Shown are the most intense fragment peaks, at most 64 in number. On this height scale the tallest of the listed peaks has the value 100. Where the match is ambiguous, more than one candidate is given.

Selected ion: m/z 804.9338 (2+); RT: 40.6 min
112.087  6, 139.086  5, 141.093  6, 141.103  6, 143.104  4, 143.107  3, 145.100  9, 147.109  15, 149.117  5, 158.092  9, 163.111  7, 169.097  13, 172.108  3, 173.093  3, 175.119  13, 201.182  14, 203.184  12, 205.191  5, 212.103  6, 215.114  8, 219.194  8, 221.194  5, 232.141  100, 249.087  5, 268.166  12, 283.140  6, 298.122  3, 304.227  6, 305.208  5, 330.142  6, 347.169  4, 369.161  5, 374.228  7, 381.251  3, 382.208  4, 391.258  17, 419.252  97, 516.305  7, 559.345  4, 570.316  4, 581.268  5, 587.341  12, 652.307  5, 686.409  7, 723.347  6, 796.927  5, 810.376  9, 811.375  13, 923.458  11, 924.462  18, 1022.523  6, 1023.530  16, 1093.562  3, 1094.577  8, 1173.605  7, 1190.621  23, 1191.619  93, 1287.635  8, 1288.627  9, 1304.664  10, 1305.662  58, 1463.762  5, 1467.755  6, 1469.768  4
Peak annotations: 175.119: y1 +R, 232.141: y2 +G, 347.169: y3 +D, 581.268: y5 +SF, 652.307: y6 +A, 723.347: y7 +A, 810.376: y8 +S, 923.458: y9 +L, 1022.523: y10 +V, 1093.562: y11 +A, 1190.621: y12 +P, 419.252: b1 +[+304.2054]-N, 516.305: b2 +P, 587.341: b3 +A, 686.409: b4 +V, 158.092: y1-NH3, 215.114: y2-NH3, 330.142: y3-NH3, 1173.605: y12-NH3, 570.316: b3-NH3, 391.258: a1, 559.345: a3, 141.103: internal-PA-CO, 169.097: internal-PA, 268.166: internal-PAV, 381.251: internal-PAVL, 112.087: R-NH3 immonium
Interpretation: [+304.2054]-NPAVLSAASFDGR 99%
Modifications: an iTRAQ 8-plex tag on the N-terminus | Molecular formula: C63[13C]7H113N20[15N]O22 | Explained intensity: 50% | Backbone bonds with an ion: 11 of 12 | Neutral mass: 1607.853 Da | Order not shown by the fragments: S9-F10

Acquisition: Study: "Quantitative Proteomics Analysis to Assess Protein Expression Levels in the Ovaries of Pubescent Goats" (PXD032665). The origin of the sample is Capra hircus. Recorded for this sample: strain: Anhui white goat; material: ovary; itraq mix: prepubertal and pubertal ovaries. The digesting enzyme was trypsin. Measurements were performed with Q Exactive HF as the instrument.